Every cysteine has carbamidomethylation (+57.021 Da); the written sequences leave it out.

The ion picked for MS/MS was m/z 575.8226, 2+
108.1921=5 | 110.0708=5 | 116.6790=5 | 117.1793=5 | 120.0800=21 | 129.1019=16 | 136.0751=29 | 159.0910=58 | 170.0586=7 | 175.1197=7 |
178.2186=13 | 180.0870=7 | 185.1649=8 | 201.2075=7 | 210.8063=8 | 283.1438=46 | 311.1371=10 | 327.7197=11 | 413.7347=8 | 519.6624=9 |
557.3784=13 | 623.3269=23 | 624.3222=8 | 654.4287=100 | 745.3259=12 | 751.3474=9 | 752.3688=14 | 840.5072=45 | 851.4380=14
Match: YFWPLLVGR (98%)
PTMs: none
Calculated monoisotopic mass: 1149.6335 Da
Cleavages seen: 4 of 8
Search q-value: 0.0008
Protein's organism: Homo sapiens
Specificity: one end was not made by the enzyme
Residues whose order the peaks leave open: Y1-F2, L5-G8
Fragment matches: {"120.0800": "immonium F", "136.0751": "immonium Y", "159.0910": "immonium W", "175.1197": "y1", "283.1438": "a2", "311.1371": "b2", "327.7197": "y6++", "557.3784": "y5", "654.4287": "y6", "840.5072": "y7"}

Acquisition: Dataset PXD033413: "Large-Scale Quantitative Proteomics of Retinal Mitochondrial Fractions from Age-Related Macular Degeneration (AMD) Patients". Organism of origin: Homo sapiens. Conditions of this sample: material: retinal pigment epithelium, organelle-enriched fraction; clinical group: no AMD (Minnesota Grading System stage 1). Digestion of the proteins employed trypsin. Measurements were performed with Orbitrap Fusion Lumos as the instrument.